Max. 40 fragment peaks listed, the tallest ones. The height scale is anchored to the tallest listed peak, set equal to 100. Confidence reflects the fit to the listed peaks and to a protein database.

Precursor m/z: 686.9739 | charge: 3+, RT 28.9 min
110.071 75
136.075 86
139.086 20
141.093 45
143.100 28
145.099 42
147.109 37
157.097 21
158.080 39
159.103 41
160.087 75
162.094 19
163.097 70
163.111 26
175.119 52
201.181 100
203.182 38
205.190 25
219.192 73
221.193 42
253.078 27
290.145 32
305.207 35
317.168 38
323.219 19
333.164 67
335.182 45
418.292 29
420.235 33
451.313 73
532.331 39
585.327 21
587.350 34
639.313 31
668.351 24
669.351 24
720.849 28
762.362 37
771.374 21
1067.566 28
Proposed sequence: [iTRAQ8plex]-INPDGYEYC[Carbamidomethyl]HTDDR (prob. 25%)
Ions assigned:
175.119 → y1
290.145 → y2
418.292 → b1
532.331 → b2
110.071 → H immonium
136.075 → Y immonium

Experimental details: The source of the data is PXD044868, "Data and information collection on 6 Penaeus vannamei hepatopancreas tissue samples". Organism(s): Penaeus vannamei. Protein digestion was performed with trypsin. Tandem mass spectra were obtained on Q Exactive HF.